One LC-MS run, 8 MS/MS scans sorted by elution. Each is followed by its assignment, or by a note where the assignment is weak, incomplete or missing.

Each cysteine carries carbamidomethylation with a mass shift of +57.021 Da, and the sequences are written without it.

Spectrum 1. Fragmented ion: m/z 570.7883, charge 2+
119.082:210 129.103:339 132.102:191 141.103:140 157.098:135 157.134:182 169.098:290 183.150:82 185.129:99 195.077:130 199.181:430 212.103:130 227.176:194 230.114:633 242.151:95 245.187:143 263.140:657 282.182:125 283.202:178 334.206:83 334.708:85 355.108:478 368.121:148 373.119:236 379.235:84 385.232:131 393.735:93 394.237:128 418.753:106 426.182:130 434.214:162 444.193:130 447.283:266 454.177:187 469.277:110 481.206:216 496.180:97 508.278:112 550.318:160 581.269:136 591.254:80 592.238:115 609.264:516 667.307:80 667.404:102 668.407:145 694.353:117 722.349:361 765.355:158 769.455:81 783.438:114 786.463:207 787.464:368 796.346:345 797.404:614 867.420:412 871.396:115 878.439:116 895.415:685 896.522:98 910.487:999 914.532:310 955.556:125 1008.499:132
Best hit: GVIQDDHIPF - tentative, 50%
Matched peaks:
119.082 210 unassigned
129.103 339 a2
132.102 191 unassigned
141.103 140 unassigned
157.098 135 b2
157.134 182 unassigned
169.098 290 unassigned
183.150 82 unassigned
185.129 99 unassigned
195.077 130 unassigned
199.181 430 unassigned
212.103 130 unassigned
227.176 194 unassigned
230.114 633 unassigned
242.151 95 unassigned
245.187 143 unassigned
263.140 657 y2
282.182 125 unassigned
283.202 178 unassigned
334.206 83 unassigned
334.708 85 unassigned
355.108 478 unassigned
368.121 148 unassigned
373.119 236 unassigned
379.235 84 unassigned
385.232 131 unassigned
393.735 93 unassigned
394.237 128 unassigned
418.753 106 unassigned
426.182 130 unassigned
434.214 162 unassigned
444.193 130 unassigned
447.283 266 unassigned
454.177 187 unassigned
469.277 110 unassigned
481.206 216 unassigned
496.180 97 unassigned
508.278 112 unassigned
550.318 160 unassigned
581.269 136 unassigned
591.254 80 unassigned
592.238 115 unassigned
609.264 516 unassigned
667.307 80 unassigned
667.404 102 unassigned
668.407 145 unassigned
694.353 117 unassigned
722.349 361 unassigned
765.355 158 b7
769.455 81 unassigned
783.438 114 unassigned
786.463 207 unassigned
787.464 368 unassigned
796.346 345 unassigned
797.404 614 unassigned
867.420 412 unassigned
871.396 115 y7
878.439 116 b8
895.415 685 unassigned
896.522 98 unassigned
910.487 999 unassigned
914.532 310 unassigned
955.556 125 unassigned
1008.499 132 unassigned

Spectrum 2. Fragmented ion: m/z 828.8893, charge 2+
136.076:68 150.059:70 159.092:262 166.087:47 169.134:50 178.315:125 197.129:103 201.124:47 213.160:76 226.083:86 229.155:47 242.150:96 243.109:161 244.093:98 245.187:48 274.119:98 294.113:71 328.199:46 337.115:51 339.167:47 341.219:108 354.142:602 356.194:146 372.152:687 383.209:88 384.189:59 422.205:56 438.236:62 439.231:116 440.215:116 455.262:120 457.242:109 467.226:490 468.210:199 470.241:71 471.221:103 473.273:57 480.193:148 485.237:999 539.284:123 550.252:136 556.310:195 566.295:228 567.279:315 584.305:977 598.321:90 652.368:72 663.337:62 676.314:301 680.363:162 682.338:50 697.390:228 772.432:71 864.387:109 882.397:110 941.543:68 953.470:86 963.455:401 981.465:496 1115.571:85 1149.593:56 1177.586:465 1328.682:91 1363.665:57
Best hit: VLGEHGDSSVPVWSGM - good, 90%
Formula: C72H109N19O24S
Share of listed intensity explained: 26%
Backbone bonds with an ion: 6 of 15
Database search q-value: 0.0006
Matched peaks:
136.076 68 unassigned
150.059 70 y1
159.092 262 imm(W)
166.087 47 unassigned
169.134 50 unassigned
178.315 125 unassigned
197.129 103 unassigned
201.124 47 unassigned
213.160 76 b2
226.083 86 unassigned
229.155 47 unassigned
242.150 96 unassigned
243.109 161 unassigned
244.093 98 unassigned
245.187 48 unassigned
274.119 98 unassigned
294.113 71 y3
328.199 46 unassigned
337.115 51 unassigned
339.167 47 unassigned
341.219 108 unassigned
354.142 602 unassigned
356.194 146 unassigned
372.152 687 unassigned
383.209 88 PVW internal
384.189 59 unassigned
422.205 56 unassigned
438.236 62 unassigned
439.231 116 unassigned
440.215 116 unassigned
455.262 120 unassigned
457.242 109 unassigned
467.226 490 unassigned
468.210 199 unassigned
470.241 71 PVWS internal
471.221 103 unassigned
473.273 57 unassigned
480.193 148 y4
485.237 999 unassigned
539.284 123 unassigned
550.252 136 unassigned
556.310 195 unassigned
566.295 228 unassigned
567.279 315 unassigned
584.305 977 unassigned
598.321 90 unassigned
652.368 72 unassigned
663.337 62 unassigned
676.314 301 y6
680.363 162 unassigned
682.338 50 b13(2+)
697.390 228 unassigned
772.432 71 unassigned
864.387 109 b9-H2O
882.397 110 b9
941.543 68 unassigned
953.470 86 a10
963.455 401 b10-H2O
981.465 496 b10
1115.571 85 unassigned
1149.593 56 a12
1177.586 465 b12
1328.682 91 unassigned
1363.665 57 b13

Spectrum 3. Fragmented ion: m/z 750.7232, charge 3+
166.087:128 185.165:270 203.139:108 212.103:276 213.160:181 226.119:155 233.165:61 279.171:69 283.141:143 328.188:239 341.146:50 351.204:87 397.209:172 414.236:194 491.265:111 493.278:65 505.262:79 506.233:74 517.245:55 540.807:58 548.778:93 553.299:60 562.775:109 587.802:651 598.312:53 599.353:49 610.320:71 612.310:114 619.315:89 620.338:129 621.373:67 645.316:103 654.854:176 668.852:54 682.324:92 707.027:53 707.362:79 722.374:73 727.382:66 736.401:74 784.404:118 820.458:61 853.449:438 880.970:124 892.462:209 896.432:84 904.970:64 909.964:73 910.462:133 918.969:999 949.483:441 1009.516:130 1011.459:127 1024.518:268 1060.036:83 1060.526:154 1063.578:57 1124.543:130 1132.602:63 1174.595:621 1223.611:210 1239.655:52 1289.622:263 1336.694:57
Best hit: GKKVADALTNAVAHVDDMPNAL - good, 90%
Formula: C96H160N28O32S
Share of listed intensity explained: 29%
Backbone bonds with an ion: 6 of 21
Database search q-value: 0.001
Matched peaks:
166.087 128 unassigned
185.165 270 unassigned
203.139 108 y2
212.103 276 unassigned
213.160 181 unassigned
226.119 155 unassigned
233.165 61 unassigned
279.171 69 unassigned
283.141 143 PNA internal
328.188 239 unassigned
341.146 50 unassigned
351.204 87 unassigned
397.209 172 y4-NH3
414.236 194 y4
491.265 111 unassigned
493.278 65 unassigned
505.262 79 unassigned
506.233 74 y9(2+)
517.245 55 unassigned
540.807 58 unassigned
548.778 93 unassigned
553.299 60 unassigned
562.775 109 unassigned
587.802 651 unassigned
598.312 53 unassigned
599.353 49 b6
610.320 71 unassigned
612.310 114 unassigned
619.315 89 unassigned
620.338 129 unassigned
621.373 67 unassigned
645.316 103 unassigned
654.854 176 unassigned
668.852 54 unassigned
682.324 92 unassigned
707.027 53 unassigned
707.362 79 unassigned
722.374 73 unassigned
727.382 66 unassigned
736.401 74 unassigned
784.404 118 unassigned
820.458 61 unassigned
853.449 438 b17(2+)
880.970 124 unassigned
892.462 209 unassigned
896.432 84 unassigned
904.970 64 unassigned
909.964 73 b18-H2O(2+)
910.462 133 b18-NH3(2+)
918.969 999 b18(2+)
949.483 441 unassigned
1009.516 130 unassigned
1011.459 127 y9
1024.518 268 b20(2+)
1060.036 83 b21(2+)
1060.526 154 unassigned
1063.578 57 unassigned
1124.543 130 unassigned
1132.602 63 unassigned
1174.595 621 unassigned
1223.611 210 unassigned
1239.655 52 unassigned
1289.622 263 unassigned
1336.694 57 unassigned

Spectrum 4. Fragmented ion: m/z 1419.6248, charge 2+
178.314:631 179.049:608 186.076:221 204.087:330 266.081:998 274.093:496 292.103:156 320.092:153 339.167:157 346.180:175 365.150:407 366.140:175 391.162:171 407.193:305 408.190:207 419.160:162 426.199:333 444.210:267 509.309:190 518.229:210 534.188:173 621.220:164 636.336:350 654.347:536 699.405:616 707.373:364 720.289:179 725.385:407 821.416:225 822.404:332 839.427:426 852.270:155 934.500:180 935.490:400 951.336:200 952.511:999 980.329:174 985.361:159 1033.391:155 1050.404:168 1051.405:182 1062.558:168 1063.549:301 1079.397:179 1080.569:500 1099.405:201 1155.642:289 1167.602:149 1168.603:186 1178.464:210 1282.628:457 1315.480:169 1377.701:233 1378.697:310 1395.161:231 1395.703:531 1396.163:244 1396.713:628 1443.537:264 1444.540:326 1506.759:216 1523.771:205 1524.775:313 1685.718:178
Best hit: TGPTSPIANIQSDIGASENSDGDM[+15.9949]VVSC - firm, 99%
Formula: C113H184N32O49S2
Share of listed intensity explained: 66%
Backbone bonds with an ion: 15 of 27
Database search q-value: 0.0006
Matched peaks:
178.314 631 unassigned
179.049 608 y1
186.076 221 unassigned
204.087 330 unassigned
266.081 998 y2
274.093 496 unassigned
292.103 156 unassigned
320.092 153 GDM[+15.9949] internal
339.167 157 b4-H2O
346.180 175 M[+15.9949]VV internal
365.150 407 y3
366.140 175 unassigned
391.162 171 unassigned
407.193 305 unassigned
408.190 207 unassigned
419.160 162 GDM[+15.9949]V internal
426.199 333 b5-H2O
444.210 267 b5
509.309 190 PIANI internal
518.229 210 unassigned
534.188 173 unassigned
621.220 164 unassigned
636.336 350 b7-H2O
654.347 536 b7
699.405 616 unassigned
707.373 364 b8-H2O
720.289 179 unassigned
725.385 407 b8
821.416 225 b9-H2O
822.404 332 b9-NH3
839.427 426 b9
852.270 155 unassigned
934.500 180 b10-H2O
935.490 400 b10-NH3
951.336 200 unassigned
952.511 999 b10
980.329 174 unassigned
985.361 159 y9
1033.391 155 unassigned
1050.404 168 unassigned
1051.405 182 unassigned
1062.558 168 b11-H2O
1063.549 301 b11-NH3
1079.397 179 unassigned
1080.569 500 b11
1099.405 201 y10
1155.642 289 unassigned
1167.602 149 b12
1168.603 186 b12 13C
1178.464 210 unassigned
1282.628 457 b13
1315.480 169 y12
1377.701 233 b14-H2O
1378.697 310 b14-NH3
1395.161 231 unassigned
1395.703 531 b14
1396.163 244 unassigned
1396.713 628 b14 13C
1443.537 264 y14
1444.540 326 y14 13C
1506.759 216 unassigned
1523.771 205 b16
1524.775 313 b16 13C
1685.718 178 unassigned

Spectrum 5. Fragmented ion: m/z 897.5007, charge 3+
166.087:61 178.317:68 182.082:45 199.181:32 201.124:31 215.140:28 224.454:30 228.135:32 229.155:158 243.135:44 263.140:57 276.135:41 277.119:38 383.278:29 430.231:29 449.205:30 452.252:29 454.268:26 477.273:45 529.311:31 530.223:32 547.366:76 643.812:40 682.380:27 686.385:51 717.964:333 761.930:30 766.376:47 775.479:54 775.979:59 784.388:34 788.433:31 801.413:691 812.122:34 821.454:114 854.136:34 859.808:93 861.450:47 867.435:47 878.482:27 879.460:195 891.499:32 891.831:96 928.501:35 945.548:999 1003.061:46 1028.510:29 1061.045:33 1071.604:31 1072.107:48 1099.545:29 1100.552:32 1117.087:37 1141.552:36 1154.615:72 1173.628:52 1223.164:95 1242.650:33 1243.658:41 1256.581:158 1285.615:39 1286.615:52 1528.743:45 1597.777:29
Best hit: IIRSSEDPNEDIVERNIRIIVPL - good, 90%
Formula: C117H200N34O38
Share of listed intensity explained: 65%
Backbone bonds with an ion: 8 of 22
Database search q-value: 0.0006
Matched peaks:
166.087 61 unassigned
178.317 68 unassigned
182.082 45 unassigned
199.181 32 a2
201.124 31 unassigned
215.140 28 unassigned
224.454 30 unassigned
228.135 32 NI internal
229.155 158 y2
243.135 44 unassigned
263.140 57 unassigned
276.135 41 unassigned
277.119 38 unassigned
383.278 29 b3
430.231 29 unassigned
449.205 30 unassigned
452.252 29 unassigned
454.268 26 unassigned
477.273 45 unassigned
529.311 31 unassigned
530.223 32 unassigned
547.366 76 y9(2+)
643.812 40 unassigned
682.380 27 unassigned
686.385 51 b6
717.964 333 y12(2+)
761.930 30 unassigned
766.376 47 unassigned
775.479 54 y13(2+)
775.979 59 y13(2+) 13C
784.388 34 b7-NH3
788.433 31 unassigned
801.413 691 b7
812.122 34 unassigned
821.454 114 unassigned
854.136 34 unassigned
859.808 93 y22(3+)
861.450 47 unassigned
867.435 47 unassigned
878.482 27 unassigned
879.460 195 unassigned
891.499 32 p-H2O(3+)
891.831 96 p-NH3(3+)
928.501 35 unassigned
945.548 999 y16(2+)
1003.061 46 y17(2+)
1028.510 29 unassigned
1061.045 33 unassigned
1071.604 31 unassigned
1072.107 48 unassigned
1099.545 29 unassigned
1100.552 32 unassigned
1117.087 37 b19-NH3(2+)
1141.552 36 b10
1154.615 72 y20(2+)
1173.628 52 b20-NH3(2+)
1223.164 95 b21-NH3(2+)
1242.650 33 unassigned
1243.658 41 unassigned
1256.581 158 b11
1285.615 39 unassigned
1286.615 52 unassigned
1528.743 45 unassigned
1597.777 29 b14

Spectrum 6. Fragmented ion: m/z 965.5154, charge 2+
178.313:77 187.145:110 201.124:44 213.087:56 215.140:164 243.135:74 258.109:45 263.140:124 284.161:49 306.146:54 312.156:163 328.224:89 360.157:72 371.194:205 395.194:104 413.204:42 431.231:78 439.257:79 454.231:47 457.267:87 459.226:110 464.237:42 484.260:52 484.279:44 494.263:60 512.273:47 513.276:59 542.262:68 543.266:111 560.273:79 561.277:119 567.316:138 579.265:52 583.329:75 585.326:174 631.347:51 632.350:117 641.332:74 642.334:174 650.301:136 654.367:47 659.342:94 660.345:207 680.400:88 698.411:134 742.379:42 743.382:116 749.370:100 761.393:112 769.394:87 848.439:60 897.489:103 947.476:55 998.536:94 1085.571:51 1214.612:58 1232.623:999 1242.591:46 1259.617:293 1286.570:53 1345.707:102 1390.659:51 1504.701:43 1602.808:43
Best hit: TILEQIPGMVVVADKTSE - firm, 99%
Formula: C84H144N20O29S
Share of listed intensity explained: 48%
Backbone bonds with an ion: 10 of 17
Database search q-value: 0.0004
Matched peaks:
178.313 77 unassigned
187.145 110 a2
201.124 44 unassigned
213.087 56 unassigned
215.140 164 b2
243.135 74 LE internal
258.109 45 EQ internal
263.140 124 unassigned
284.161 49 unassigned
306.146 54 unassigned
312.156 163 unassigned
328.224 89 b3
360.157 72 unassigned
371.194 205 LEQ internal
395.194 104 unassigned
413.204 42 unassigned
431.231 78 unassigned
439.257 79 b4-H2O
454.231 47 unassigned
457.267 87 b4
459.226 110 unassigned
464.237 42 y4
484.260 52 PGMVV internal
484.279 44 ILEQ internal
494.263 60 unassigned
512.273 47 unassigned
513.276 59 unassigned
542.262 68 unassigned
543.266 111 unassigned
560.273 79 unassigned
561.277 119 unassigned
567.316 138 b5-H2O
579.265 52 y5
583.329 75 PGMVVV internal
585.326 174 b5
631.347 51 unassigned
632.350 117 unassigned
641.332 74 unassigned
642.334 174 unassigned
650.301 136 y6
654.367 47 unassigned
659.342 94 unassigned
660.345 207 unassigned
680.400 88 b6-H2O
698.411 134 b6
742.379 42 unassigned
743.382 116 unassigned
749.370 100 y7
761.393 112 unassigned
769.394 87 unassigned
848.439 60 y8
897.489 103 unassigned
947.476 55 unassigned
998.536 94 unassigned
1085.571 51 unassigned
1214.612 58 y12-H2O
1232.623 999 y12
1242.591 46 unassigned
1259.617 293 unassigned
1286.570 53 unassigned
1345.707 102 y13
1390.659 51 unassigned
1504.701 43 unassigned
1602.808 43 y15

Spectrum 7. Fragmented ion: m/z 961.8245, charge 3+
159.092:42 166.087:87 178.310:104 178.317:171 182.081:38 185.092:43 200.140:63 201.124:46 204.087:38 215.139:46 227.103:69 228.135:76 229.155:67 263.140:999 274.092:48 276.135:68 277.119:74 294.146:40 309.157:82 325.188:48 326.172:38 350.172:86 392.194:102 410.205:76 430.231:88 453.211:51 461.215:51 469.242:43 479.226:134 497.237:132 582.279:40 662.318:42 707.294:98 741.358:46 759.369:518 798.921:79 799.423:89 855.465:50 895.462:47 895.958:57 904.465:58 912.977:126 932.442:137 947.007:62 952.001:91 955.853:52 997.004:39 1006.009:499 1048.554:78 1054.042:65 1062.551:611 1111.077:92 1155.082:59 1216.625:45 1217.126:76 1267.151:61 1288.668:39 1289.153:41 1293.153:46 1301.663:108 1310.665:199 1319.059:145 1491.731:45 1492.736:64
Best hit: FCERNPKPQVINIIDADLPPNTSPF as its M+1 isotope - firm, 99%
Formula: C129H200N34O39S
Share of listed intensity explained: 69%
Backbone bonds with an ion: 12 of 24
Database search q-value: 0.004
Matched peaks:
159.092 42 unassigned
166.087 87 y1
178.310 104 unassigned
178.317 171 unassigned
182.081 38 unassigned
185.092 43 SP internal
200.140 63 QV-CO internal
201.124 46 unassigned
204.087 38 unassigned
215.139 46 unassigned
227.103 69 unassigned
228.135 76 QV internal
229.155 67 unassigned
263.140 999 y2
274.092 48 unassigned
276.135 68 unassigned
277.119 74 unassigned
294.146 40 unassigned
309.157 82 PPN internal
325.188 48 PQV internal
326.172 38 DLP internal
350.172 86 y3
392.194 102 unassigned
410.205 76 PPNT internal
430.231 88 unassigned
453.211 51 unassigned
461.215 51 unassigned
469.242 43 unassigned
479.226 134 unassigned
497.237 132 PPNTS internal
582.279 40 unassigned
662.318 42 y6
707.294 98 b5
741.358 46 y7-H2O
759.369 518 y7
798.921 79 b13(2+)
799.423 89 b13(2+) 13C
855.465 50 b14(2+)
895.462 47 unassigned
895.958 57 unassigned
904.465 58 b15-NH3(2+)
912.977 126 b15(2+)
932.442 137 b7
947.007 62 unassigned
952.001 91 unassigned
955.853 52 unassigned
997.004 39 b17-H2O(2+)
1006.009 499 b17(2+)
1048.554 78 unassigned
1054.042 65 b18-NH3(2+)
1062.551 611 b18(2+)
1111.077 92 b19(2+)
1155.082 59 unassigned
1216.625 45 b21(2+)
1217.126 76 b21(2+) 13C
1267.151 61 b22(2+)
1288.668 39 unassigned
1289.153 41 unassigned
1293.153 46 unassigned
1301.663 108 b23-H2O(2+)
1310.665 199 b23(2+)
1319.059 145 unassigned
1491.731 45 unassigned
1492.736 64 unassigned

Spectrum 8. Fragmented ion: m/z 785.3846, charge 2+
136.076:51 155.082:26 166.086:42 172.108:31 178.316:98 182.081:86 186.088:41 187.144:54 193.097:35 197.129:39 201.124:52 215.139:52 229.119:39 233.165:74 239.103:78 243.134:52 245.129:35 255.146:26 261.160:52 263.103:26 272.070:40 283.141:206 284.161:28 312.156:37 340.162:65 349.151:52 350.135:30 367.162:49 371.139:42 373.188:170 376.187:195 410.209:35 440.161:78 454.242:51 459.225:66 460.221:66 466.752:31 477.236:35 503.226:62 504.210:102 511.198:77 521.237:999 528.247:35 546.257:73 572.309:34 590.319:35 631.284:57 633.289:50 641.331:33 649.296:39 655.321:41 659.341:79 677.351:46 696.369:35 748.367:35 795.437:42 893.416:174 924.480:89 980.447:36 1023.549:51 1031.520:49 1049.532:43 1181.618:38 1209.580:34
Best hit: IFN[+0.9840]LTSPFQPGQGY - good, 95%
Formula: C74H104N16O22
Share of listed intensity explained: 70%
Backbone bonds with an ion: 9 of 13
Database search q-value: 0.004
Matched peaks:
136.076 51 imm(Y)
155.082 26 PG internal
166.086 42 unassigned
172.108 31 unassigned
178.316 98 unassigned
182.081 86 y1
186.088 41 GQ internal
187.144 54 LT-CO internal
193.097 35 unassigned
197.129 39 LT-H2O internal
201.124 52 N[+0.9840]L-CO internal
215.139 52 LT internal
229.119 39 N[+0.9840]L internal
233.165 74 a2
239.103 78 y2
243.134 52 unassigned
245.129 35 PF internal
255.146 26 unassigned
261.160 52 b2
263.103 26 FN[+0.9840] internal
272.070 40 unassigned
283.141 206 QPG internal
284.161 28 unassigned
312.156 37 unassigned
340.162 65 PGQG internal
349.151 52 y3-H2O
350.135 30 y3-NH3
367.162 49 y3
371.139 42 unassigned
373.188 170 PFQ internal
376.187 195 b3
410.209 35 unassigned
440.161 78 unassigned
454.242 51 unassigned
459.225 66 unassigned
460.221 66 SPFQ internal
466.752 31 unassigned
477.236 35 FN[+0.9840]LT internal
503.226 62 unassigned
504.210 102 y5-NH3
511.198 77 unassigned
521.237 999 y5
528.247 35 unassigned
546.257 73 unassigned
572.309 34 b5-H2O
590.319 35 b5
631.284 57 unassigned
633.289 50 unassigned
641.331 33 unassigned
649.296 39 y6
655.321 41 PFQPGQ internal
659.341 79 b6-H2O
677.351 46 b6
696.369 35 unassigned
748.367 35 unassigned
795.437 42 unassigned
893.416 174 y8
924.480 89 unassigned
980.447 36 y9
1023.549 51 unassigned
1031.520 49 b9-H2O
1049.532 43 b9
1181.618 38 unassigned
1209.580 34 unassigned

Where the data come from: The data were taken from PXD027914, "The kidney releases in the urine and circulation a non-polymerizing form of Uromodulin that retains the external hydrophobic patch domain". Sampled organism(s): Homo sapiens. Sample conditions: method: Orbitrap Fusion Lumos, chymotrypsin digest, EThcD. Peptides were generated by digestion with chymotrypsin. Note that fragmentation was by HCD.